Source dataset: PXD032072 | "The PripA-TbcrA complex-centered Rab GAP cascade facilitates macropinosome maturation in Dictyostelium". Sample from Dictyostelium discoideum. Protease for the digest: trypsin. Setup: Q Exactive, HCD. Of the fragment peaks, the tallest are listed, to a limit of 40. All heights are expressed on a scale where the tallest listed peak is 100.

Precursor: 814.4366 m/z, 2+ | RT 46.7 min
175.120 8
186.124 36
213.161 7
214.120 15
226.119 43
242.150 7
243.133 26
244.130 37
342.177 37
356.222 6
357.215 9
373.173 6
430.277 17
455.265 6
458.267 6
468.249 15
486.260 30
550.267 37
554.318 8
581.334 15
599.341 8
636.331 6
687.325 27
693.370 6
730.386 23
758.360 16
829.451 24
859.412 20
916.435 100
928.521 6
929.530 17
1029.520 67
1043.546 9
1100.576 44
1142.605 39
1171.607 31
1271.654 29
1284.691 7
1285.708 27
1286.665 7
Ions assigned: y9 (916.435); y10 (1029.520); b3-H2O (226.119); y11 (1142.605); b3 (244.130); y5 (550.267); b5 (486.260); y12 (1271.654); y6 (687.325); internal-LE (243.133); y8 (859.412); y7 (758.360); b6-H2O (581.334); b5-H2O (468.249); b4 (357.215); b6 (599.341); internal-VL (213.161); y12^2 (636.331); internal-LEI (356.222)
Putative peptide: GSVLEILGTAHSVGC(+57.02)K (confidence 0.99)
Precursor mass error: +11.5 ppm; Explained intensity: 61%; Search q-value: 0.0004; From protein: Large ribosomal subunit protein uL11 (rpl12, Q54J50); Position in protein: 127-142; Precursor neutral mass: 1626.859 Da